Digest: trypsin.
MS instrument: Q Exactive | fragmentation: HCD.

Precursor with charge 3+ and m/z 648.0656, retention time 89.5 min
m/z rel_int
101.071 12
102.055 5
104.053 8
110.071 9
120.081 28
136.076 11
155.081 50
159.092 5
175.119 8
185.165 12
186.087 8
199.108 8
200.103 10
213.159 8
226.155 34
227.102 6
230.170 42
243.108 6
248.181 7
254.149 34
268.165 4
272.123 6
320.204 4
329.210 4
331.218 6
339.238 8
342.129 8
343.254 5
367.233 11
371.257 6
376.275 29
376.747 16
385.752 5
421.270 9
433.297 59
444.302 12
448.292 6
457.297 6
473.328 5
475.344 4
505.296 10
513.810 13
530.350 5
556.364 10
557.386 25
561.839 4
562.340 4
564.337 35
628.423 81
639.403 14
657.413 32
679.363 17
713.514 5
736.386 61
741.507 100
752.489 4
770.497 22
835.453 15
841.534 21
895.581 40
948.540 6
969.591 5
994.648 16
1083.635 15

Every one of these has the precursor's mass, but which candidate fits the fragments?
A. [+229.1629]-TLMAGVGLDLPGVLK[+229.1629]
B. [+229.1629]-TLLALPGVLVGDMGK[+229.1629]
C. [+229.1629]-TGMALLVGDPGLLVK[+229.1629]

(B)

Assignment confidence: very high, 99%
Fragment ions: 104.053 [M immonium] | 155.081 [int PG] | 185.165 [int VL-CO] | 213.159 [int VL] | 230.170 [whole tag] | 254.149 [int PGV] | 268.165 [int LPG] | 272.123 [int VGD] | 331.218 [b1] | 367.233 [int LPGV] | 376.275 [y1] | 433.297 [y2] | 444.302 [b2] | 557.386 [b3] | 564.337 [y3] | 628.423 [b4] | 679.363 [y4] | 713.514 [a5] | 736.386 [y5] | 741.507 [b5] | 835.453 [y6] | 895.581 [b7] | 948.540 [y7] | 994.648 [b8]